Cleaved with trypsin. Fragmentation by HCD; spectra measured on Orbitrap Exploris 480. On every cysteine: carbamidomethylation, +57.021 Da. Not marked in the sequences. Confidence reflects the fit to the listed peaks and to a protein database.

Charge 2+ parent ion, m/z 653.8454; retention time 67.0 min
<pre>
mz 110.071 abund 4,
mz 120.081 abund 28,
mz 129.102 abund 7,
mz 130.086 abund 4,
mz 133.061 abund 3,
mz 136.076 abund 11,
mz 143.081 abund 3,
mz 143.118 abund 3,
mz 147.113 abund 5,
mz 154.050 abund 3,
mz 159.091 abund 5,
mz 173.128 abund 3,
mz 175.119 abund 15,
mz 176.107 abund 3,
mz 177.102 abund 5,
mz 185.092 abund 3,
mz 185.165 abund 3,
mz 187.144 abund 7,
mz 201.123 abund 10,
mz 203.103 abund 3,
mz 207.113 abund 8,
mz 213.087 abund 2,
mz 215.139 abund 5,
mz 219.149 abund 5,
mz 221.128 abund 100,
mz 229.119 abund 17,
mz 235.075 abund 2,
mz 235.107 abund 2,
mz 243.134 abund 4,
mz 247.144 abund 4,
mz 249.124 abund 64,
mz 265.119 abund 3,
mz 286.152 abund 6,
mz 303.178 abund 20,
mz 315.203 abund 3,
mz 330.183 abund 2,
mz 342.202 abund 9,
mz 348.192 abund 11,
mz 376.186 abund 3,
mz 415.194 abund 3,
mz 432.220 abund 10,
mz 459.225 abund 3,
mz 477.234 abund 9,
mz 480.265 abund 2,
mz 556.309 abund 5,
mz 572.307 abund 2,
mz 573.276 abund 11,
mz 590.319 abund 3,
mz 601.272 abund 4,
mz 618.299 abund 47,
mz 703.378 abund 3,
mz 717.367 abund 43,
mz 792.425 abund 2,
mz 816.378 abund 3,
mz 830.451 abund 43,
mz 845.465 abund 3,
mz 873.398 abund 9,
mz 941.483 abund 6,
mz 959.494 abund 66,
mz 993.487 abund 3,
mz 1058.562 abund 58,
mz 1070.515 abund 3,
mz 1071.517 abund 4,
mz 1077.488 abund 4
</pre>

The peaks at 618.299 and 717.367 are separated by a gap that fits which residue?
The gap comes to 99.068. The residue that fits is valine (V), residue mass 99.068.

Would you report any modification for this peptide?
No reportable modification.

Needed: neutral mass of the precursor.
From (m/z − 1.00728) × 2 we get 1305.676 Da.

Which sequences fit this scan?
TFVELVWEQR (confidence 0.99)

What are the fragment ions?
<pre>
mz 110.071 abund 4 unassigned,
mz 120.081 abund 28 immonium F,
mz 129.102 abund 7 unassigned,
mz 130.086 abund 4 unassigned,
mz 133.061 abund 3 unassigned,
mz 136.076 abund 11 unassigned,
mz 143.081 abund 3 unassigned,
mz 143.118 abund 3 unassigned,
mz 147.113 abund 5 unassigned,
mz 154.050 abund 3 unassigned,
mz 159.091 abund 5 immonium W,
mz 173.128 abund 3 unassigned,
mz 175.119 abund 15 y1,
mz 176.107 abund 3 unassigned,
mz 177.102 abund 5 unassigned,
mz 185.092 abund 3 unassigned,
mz 185.165 abund 3 unassigned,
mz 187.144 abund 7 unassigned,
mz 201.123 abund 10 internal-VE-CO,
mz 203.103 abund 3 unassigned,
mz 207.113 abund 8 unassigned,
mz 213.087 abund 2 unassigned,
mz 215.139 abund 5 internal-EL-CO,
mz 219.149 abund 5 internal-FV-CO,
mz 221.128 abund 100 a2,
mz 229.119 abund 17 internal-VE,
mz 235.075 abund 2 unassigned,
mz 235.107 abund 2 unassigned,
mz 243.134 abund 4 internal-EL,
mz 247.144 abund 4 internal-FV,
mz 249.124 abund 64 b2,
mz 265.119 abund 3 unassigned,
mz 286.152 abund 6 y2-NH3,
mz 303.178 abund 20 y2,
mz 315.203 abund 3 unassigned,
mz 330.183 abund 2 b3-H2O,
mz 342.202 abund 9 internal-VEL,
mz 348.192 abund 11 b3,
mz 376.186 abund 3 internal-FVE,
mz 415.194 abund 3 y3-NH3,
mz 432.220 abund 10 y3,
mz 459.225 abund 3 b4-H2O,
mz 477.234 abund 9 b4,
mz 480.265 abund 2 unassigned,
mz 556.309 abund 5 unassigned,
mz 572.307 abund 2 b5-H2O,
mz 573.276 abund 11 unassigned,
mz 590.319 abund 3 b5,
mz 601.272 abund 4 y4-NH3,
mz 618.299 abund 47 y4,
mz 703.378 abund 3 unassigned,
mz 717.367 abund 43 y5,
mz 792.425 abund 2 unassigned,
mz 816.378 abund 3 unassigned,
mz 830.451 abund 43 y6,
mz 845.465 abund 3 unassigned,
mz 873.398 abund 9 unassigned,
mz 941.483 abund 6 y7-H2O,
mz 959.494 abund 66 y7,
mz 993.487 abund 3 unassigned,
mz 1058.562 abund 58 y8,
mz 1070.515 abund 3 unassigned,
mz 1071.517 abund 4 unassigned,
mz 1077.488 abund 4 unassigned
</pre>

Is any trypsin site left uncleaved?
Missed sites: 0.